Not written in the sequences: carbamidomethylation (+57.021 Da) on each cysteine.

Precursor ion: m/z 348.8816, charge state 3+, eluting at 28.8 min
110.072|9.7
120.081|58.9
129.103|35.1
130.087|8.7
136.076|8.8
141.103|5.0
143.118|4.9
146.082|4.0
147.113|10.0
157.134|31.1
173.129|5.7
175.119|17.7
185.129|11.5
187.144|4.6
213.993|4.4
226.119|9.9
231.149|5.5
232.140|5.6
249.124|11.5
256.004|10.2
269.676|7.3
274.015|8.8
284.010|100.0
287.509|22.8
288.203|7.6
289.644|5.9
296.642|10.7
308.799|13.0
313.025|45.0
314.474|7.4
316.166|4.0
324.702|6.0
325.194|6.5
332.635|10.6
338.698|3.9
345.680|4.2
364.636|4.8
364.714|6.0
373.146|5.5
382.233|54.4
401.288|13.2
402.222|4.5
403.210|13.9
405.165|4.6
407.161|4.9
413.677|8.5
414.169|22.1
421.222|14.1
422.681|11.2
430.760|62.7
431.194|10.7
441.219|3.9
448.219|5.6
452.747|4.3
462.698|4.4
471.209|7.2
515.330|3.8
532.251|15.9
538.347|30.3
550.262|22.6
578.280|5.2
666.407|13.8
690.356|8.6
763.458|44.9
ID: LAPPQHLIR (prob. 0.99)
Formula: C48H81N15O11 | Mass error: -1.0 ppm | Explained intensity: 36% | Bonds covered: 7 of 8 | Precursor neutral mass: 1043.623 Da
Ion assignments: y_1 = 175.119; y_2 = 288.203; y_3 = 401.288; y_4 = 538.347; y_4^2 = 269.676; y_5 = 666.407; y_6 = 763.458; y_6^2 = 382.233; y_7^2 = 430.760; y_7^3 = 287.509; b_2 = 185.129; y_5-NH3^2 = 325.194; a_2 = 157.134; Imm-H = 110.072

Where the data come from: The sample was sourced from Homo sapiens. Frag. method: HCD.